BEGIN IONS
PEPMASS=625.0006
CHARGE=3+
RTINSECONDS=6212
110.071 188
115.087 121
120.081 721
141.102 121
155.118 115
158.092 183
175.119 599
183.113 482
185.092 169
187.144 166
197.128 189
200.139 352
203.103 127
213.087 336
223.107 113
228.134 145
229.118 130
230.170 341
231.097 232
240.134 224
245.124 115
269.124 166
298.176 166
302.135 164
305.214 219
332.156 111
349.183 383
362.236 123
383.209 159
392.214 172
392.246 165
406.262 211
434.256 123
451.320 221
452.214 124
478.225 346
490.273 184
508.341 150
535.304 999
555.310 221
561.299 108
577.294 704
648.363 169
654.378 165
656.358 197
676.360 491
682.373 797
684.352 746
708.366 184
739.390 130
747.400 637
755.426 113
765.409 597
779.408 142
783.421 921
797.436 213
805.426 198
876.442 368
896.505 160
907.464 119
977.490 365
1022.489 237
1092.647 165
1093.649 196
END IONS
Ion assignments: y_1 +R 175.119 | y_3 +SS 349.183 | y_4 +E 478.225 | y_5 +V 577.294 | y_6 +V 676.360 | y_7 +A 747.400 | y_8 +E 876.442 | y_9 +T 977.490 | b_1 +[+304.2071]-T 406.262 | b_2 +E 535.304 | b_3 +F 682.373 | b_4 +T 783.421 | b_5 +L 896.505 | y_1-NH3 158.092 | y_2-NH3 245.124 | y_3-NH3 332.156 | b_4-H2O 765.409 | a_3 654.378 | a_4 755.426 | internal TE-CO 203.103 | internal TE-H2O 213.087 | internal VE 229.118 | internal TE 231.097 | internal TEA 302.135 | imm F 120.081 | whole tag 305.214
Best match: [+304.2071]-TEFTLTEAVVESSR, probability 0.99
Formula: C75[13C]7H134N18[15N]2O29 | Matched intensity: 58% | Cleavages seen: 12 of 13 | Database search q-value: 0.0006 | Source protein: Telomeric repeat-binding factor 2 (TERF2, Q15554) | Organism: Homo sapiens | Measured neutral mass: 1871.980 Da | Residues whose order the peaks leave open: none

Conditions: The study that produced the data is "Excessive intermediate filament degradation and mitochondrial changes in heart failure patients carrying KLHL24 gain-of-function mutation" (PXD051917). The specimen is from Homo sapiens. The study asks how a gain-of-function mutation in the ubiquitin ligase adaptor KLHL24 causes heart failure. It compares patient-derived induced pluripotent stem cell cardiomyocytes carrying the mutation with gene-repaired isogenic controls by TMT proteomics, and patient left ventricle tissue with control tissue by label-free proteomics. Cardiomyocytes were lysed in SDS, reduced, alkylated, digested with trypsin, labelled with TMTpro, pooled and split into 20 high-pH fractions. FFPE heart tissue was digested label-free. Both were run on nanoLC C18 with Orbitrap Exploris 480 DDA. Digest: trypsin. Run on Orbitrap Exploris 480, fragmented with HCD.